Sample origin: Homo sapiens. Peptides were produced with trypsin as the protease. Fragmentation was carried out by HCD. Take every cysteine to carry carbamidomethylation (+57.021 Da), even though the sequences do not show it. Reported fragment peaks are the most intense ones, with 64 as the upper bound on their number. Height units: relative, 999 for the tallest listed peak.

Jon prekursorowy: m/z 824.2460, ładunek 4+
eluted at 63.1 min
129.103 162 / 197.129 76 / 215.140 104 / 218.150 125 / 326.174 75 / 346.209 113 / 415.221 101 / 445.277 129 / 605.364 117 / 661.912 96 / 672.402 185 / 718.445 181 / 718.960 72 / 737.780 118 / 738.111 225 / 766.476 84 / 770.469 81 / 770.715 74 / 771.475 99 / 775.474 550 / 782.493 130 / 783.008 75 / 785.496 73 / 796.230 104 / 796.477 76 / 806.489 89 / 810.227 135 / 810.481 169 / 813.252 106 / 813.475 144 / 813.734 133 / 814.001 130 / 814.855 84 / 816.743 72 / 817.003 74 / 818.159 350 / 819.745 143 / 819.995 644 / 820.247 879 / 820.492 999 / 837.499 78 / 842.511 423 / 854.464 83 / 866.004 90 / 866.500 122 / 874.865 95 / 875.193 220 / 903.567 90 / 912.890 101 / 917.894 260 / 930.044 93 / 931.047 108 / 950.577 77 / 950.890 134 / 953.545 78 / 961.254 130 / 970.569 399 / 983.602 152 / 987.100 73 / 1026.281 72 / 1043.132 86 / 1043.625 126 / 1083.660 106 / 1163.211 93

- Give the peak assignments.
  218.15 y2 +AK, 346.21 y3 +Q, 445.28 y4 +V, 672.40 y6 +NL, 785.50 y7 +I, 842.51 y8 +G, 970.57 y9 +Q, 1083.66 y10 +I, 866.00 y15(2+), 930.04 y16(2+) +K, 1043.13 y18(2+) +LI, 771.48 y20(3+) +VK, 917.89 y24(3+), 770.72 y27(4+) +EAK, 215.14 b2 +LT, 415.22 b4 +EA, 854.46 b8, 605.36 b11(2+) +KVK, 661.91 b12(2+) +L, 718.45 b13(2+) +I, 782.49 b14(2+) +K, 903.57 b16(2+) +EI, 737.78 b19(3+) +KNY, 775.47 b20(3+) +I, 818.16 b21(3+) +Q, 874.87 b23(3+) +GI, 912.89 b24(3+) +N, 950.58 b25(3+) +L, 983.60 b26(3+) +V, 1026.28 b27(3+) +Q, 129.10 y1-H2O, 953.55 y9-NH3, 197.13 b2-H2O, 326.17 b3-H2O, 819.75 precursor-H2O(4+), 820.00 precursor-NH3(4+), 738.11 b19(3+) isotope, 820.25 precursor-NH3(4+) isotope, 820.49 precursor-NH3(4+) 2nd isotope, 866.50 y15(2+) isotope, 875.19 b23(3+) isotope, 1043.63 y18(2+) isotope

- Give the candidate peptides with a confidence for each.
  LTEAKPVDKVKLIKEIKNYIQGINLVQAK
Match probability: 99%
Not ruled out: none in contention